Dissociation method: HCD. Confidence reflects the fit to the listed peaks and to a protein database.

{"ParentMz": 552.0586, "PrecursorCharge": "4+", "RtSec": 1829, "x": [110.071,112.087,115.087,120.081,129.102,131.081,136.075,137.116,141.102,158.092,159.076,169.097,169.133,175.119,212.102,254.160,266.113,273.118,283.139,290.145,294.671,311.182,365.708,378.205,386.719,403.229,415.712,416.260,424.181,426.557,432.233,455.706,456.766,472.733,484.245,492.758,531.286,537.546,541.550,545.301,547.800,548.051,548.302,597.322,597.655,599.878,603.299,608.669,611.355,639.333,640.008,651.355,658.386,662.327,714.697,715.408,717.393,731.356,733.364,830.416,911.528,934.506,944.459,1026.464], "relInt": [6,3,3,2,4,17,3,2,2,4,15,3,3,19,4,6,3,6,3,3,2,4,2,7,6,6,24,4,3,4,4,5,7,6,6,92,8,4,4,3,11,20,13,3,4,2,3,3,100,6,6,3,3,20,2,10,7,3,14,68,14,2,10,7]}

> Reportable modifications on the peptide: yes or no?
Nope.

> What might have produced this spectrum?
{"PRQPHRPDPGRPVGLEQLR": "very high, 99%"}

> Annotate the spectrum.
110.071: immonium H
112.087: immonium R-17
158.092: y1-17
175.119: y1
254.160: b2
311.182: PGR internal
378.205: b6-17^2+
386.719: b6^2+
416.260: y3
432.233: b11^3+
484.245: b8-17^2+
492.758: b8^2+
545.301: y4
547.800: p-17^4+
548.051: p-17^4+ isotope
548.302: p-17^4+ 2nd isotope
597.322: b16^3+
597.655: b16^3+ isotope
603.299: PHRPD internal
608.669: y16^3+
611.355: y11^2+
639.333: b11-17^2+
640.008: b17^3+
651.355: y17^3+
658.386: y5
715.408: y6
717.393: y13^2+
911.528: y8

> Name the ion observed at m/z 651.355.
The peak at m/z 651.355 belongs to y17^3+, i.e. the last 17 residues (QPHRPDPGRPVGLEQLR), charge 3+.

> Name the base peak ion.
The identity of the m/z 611.355 peak is y11^2+: the last 11 residues (PGRPVGLEQLR), charge 2+.

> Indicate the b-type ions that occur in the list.
b2, b6, b8, b11, b16 and b17.

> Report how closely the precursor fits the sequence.
Using the theoretical m/z of 552.0583, one obtains an error of +0.6 ppm.